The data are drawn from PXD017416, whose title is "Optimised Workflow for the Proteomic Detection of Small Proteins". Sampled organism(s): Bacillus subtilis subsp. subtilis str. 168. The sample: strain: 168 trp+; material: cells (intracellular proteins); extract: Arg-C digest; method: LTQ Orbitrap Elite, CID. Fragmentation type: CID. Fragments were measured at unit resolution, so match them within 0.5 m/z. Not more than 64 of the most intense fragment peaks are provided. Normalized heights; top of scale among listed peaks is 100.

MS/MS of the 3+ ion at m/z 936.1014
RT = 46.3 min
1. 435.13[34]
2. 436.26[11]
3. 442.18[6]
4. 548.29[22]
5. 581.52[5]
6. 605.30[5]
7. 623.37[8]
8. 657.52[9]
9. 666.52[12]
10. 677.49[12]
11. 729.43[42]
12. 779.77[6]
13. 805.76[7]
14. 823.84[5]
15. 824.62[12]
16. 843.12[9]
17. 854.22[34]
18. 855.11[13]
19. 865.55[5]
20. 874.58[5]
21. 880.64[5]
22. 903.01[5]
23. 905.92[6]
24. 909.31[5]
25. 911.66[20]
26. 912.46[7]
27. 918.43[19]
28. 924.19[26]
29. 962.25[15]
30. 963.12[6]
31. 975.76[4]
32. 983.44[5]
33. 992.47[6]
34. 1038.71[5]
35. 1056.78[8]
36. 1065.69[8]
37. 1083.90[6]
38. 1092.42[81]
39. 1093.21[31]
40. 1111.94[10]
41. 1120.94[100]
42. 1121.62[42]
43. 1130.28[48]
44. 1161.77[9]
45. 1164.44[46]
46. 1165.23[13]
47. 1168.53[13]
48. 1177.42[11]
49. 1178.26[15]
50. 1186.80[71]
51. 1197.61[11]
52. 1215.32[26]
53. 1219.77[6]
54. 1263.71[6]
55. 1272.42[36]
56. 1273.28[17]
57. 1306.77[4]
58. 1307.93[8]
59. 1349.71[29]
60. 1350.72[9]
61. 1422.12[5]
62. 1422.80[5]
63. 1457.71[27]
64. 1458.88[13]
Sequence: FIITRQDTADSTPYDEEFEIPYR
Certainty: high
Modifications: none
Molecular formula: C126H184N30O43
Calculated monoisotopic mass: 2805.3134 Da
Bonds covered: 10 of 22
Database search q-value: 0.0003
Protein match: Succinate dehydrogenase iron-sulfur subunit (sdhB, P08066)
Protein's organism: Bacillus subtilis
Precursor neutral mass: 2805.282 Da
Marked peaks: {"435.13": "y(3)", "436.26": "y(3) 13C", "548.29": "y(4)", "581.52": "b(10)(2+)", "666.52": "b(12)-18(2+)", "677.49": "y(5)", "729.43": "y(11)(2+)", "779.77": "y(12)(2+)", "824.62": "y(6)", "874.58": "b(7)", "918.43": "b(16)-18(2+)", "975.76": "b(8)", "1056.78": "b(18)-18(2+)", "1065.69": "b(18)(2+)", "1120.94": "b(19)-18(2+)", "1130.28": "b(19)(2+)", "1161.77": "b(10)", "1186.80": "b(20)(2+)", "1197.61": "y(9)", "1349.71": "b(12)", "1350.72": "b(12) 13C", "1457.71": "y(11)", "1458.88": "y(11) 13C"}